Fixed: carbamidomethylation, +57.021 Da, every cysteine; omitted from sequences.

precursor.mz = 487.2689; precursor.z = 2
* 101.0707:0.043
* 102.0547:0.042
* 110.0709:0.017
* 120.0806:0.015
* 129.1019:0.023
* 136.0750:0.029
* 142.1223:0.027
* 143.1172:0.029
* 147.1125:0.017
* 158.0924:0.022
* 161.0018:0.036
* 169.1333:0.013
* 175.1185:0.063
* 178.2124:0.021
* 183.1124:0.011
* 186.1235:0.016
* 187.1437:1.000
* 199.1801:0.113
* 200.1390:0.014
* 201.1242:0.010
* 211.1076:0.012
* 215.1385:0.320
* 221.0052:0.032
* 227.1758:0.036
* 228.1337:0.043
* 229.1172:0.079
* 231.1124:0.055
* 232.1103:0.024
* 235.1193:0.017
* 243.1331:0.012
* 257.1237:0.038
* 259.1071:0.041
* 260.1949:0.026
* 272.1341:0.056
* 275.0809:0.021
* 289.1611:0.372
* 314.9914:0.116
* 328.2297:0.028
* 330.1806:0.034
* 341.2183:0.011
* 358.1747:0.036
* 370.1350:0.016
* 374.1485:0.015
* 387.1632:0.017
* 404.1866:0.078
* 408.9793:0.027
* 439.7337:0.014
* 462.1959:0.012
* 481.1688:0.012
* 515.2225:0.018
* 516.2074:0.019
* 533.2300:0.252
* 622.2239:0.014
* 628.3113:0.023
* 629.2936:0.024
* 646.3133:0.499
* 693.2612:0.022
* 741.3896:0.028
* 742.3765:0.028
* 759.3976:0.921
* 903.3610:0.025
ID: TIIIEDNR
Confidence: 99%
Could also be: none
Mods: none
Chemical formula: C41H72N12O15
Calculated mass: 972.5240 Da
Explained intensity: 78%
Bond coverage: 6 of 7
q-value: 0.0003
Fragment ions: 175.1185 = y1; 289.1611 = y2; 404.1866 = y3; 533.2300 = y4; 646.3133 = y5; 759.3976 = y6; 215.1385 = b2; 158.0924 = y1-NH3; 272.1341 = y2-NH3; 387.1632 = y3-NH3; 515.2225 = y4-H2O; 516.2074 = y4-NH3; 629.2936 = y5-NH3; 741.3896 = y6-H2O; 742.3765 = y6-NH3; 187.1437 = a2; 199.1801 = int II-CO; 227.1758 = int II; 243.1331 = int IE; 102.0547 = imm E

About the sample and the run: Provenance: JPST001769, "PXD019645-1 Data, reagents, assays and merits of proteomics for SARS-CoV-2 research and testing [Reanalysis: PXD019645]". For digestion, trypsin was used. Spectra from Orbitrap Fusion Lumos.